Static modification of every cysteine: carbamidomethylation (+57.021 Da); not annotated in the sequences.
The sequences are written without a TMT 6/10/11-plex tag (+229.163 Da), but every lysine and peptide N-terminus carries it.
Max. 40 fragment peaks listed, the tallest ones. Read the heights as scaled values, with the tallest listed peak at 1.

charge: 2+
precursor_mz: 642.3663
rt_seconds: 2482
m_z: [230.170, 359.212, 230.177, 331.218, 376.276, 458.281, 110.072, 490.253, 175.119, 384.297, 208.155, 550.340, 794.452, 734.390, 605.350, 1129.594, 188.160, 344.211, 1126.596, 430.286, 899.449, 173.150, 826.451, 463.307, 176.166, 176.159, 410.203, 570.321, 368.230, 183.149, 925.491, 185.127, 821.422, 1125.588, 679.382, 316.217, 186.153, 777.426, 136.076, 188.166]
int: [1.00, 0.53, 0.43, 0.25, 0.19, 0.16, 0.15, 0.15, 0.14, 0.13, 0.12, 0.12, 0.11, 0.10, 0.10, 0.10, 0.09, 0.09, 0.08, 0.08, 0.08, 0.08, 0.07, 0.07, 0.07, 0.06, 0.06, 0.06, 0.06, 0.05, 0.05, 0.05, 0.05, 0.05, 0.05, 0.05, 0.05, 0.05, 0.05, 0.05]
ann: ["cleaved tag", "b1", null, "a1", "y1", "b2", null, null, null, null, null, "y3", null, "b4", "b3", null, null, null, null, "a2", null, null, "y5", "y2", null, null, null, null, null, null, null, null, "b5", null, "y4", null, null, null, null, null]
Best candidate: EVFESSK, 99%
Molecular formula: C52[13C]8H96N10[15N]2O18
Bond coverage: 6 of 6
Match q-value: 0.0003
Order not fixed by the main ion series: none

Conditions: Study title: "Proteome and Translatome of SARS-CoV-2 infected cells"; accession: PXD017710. Sample: Homo sapiens. Recorded for this sample: run type: fraction series; material: cells; fraction: 3. Digestion enzyme: trypsin. Tandem mass spectra were obtained on Q Exactive HF by means of HCD fragmentation.